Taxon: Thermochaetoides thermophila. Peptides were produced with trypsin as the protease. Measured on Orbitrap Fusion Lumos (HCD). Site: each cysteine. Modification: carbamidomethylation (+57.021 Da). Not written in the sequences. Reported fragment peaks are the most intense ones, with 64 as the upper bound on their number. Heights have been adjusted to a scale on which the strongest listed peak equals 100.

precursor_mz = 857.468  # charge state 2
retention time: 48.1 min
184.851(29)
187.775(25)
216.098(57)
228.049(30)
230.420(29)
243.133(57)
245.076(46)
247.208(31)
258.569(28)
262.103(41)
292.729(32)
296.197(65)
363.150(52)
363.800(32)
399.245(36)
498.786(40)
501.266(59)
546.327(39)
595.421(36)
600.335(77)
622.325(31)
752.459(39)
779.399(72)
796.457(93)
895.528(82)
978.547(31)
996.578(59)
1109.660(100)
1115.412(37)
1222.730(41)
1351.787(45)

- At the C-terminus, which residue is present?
  E, that is, glutamate.

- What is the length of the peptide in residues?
  It contains 16 residues.

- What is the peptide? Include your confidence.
  SKLGDVPVVTLLETNE
ID confidence: secure
Other contenders: -

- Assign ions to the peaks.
  262.103 (y2); 363.150 (y3); 501.266 (b5); 600.335 (b6); 796.457 (b8); 895.528 (b9); 996.578 (b10); 498.786 (b10++); 1109.660 (b11); 1222.730 (b12); 1351.787 (b13); 245.076 (y2-NH3); 978.547 (b10-H2O); 546.327 (b11-H2O++); 216.098 (TN internal); 243.133 (LE internal); 296.197 (VPV internal)

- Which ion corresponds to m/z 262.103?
  m/z 262.103 corresponds to y2, i.e. the last 2 residues (NE), charge 1+.

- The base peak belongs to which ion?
  Identity of m/z 1109.660: b11 - the first 11 residues (SKLGDVPVVTL), charge 1+.

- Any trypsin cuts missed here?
  After K2; 1 in total.

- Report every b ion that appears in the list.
  b5, b6, b8, b9, b10, b11, b12 and b13.